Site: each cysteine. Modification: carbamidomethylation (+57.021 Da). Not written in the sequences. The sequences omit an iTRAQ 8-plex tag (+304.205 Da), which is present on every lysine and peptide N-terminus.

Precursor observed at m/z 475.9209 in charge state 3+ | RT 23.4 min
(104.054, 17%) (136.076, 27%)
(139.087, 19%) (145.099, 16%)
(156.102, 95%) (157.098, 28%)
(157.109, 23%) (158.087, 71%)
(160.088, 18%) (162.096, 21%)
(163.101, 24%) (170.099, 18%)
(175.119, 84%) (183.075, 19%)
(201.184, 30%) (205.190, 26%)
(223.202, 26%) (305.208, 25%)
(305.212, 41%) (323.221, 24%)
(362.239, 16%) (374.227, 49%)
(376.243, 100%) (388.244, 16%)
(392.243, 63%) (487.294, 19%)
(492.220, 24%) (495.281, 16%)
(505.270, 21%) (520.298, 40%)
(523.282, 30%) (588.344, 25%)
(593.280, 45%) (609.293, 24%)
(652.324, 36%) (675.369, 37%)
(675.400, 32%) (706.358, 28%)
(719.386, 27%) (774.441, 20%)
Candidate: SMEVSTQLAR
ID confidence: 90%
Other contenders: none in contention
PTMs: only the fixed ones
Theoretical neutral mass: 1424.7600 Da
Matched intensity: 33%
From protein: Structural maintenance of chromosomes protein (SMC3, A0ABI7W0R9)
Position in protein: 635-644
Residues whose order the peaks leave open: Q7-A9
Peak identities:
- 175.119: y1
- 487.294: y4
- 588.344: y5
- 675.369: y6
- 774.441: y7
- 392.243: b1
- 523.282: b2
- 652.324: b3
- 157.109: y1-H2O
- 505.270: b2-H2O
- 495.281: a2
- 104.054: immonium M
- 305.212: tag ion

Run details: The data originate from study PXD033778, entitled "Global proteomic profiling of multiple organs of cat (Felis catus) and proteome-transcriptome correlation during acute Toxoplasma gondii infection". The sample comes from Felis catus. Experimental condition: time: 7 days post-infection. Enzyme: trypsin. Spectrometer: TripleTOF 5600.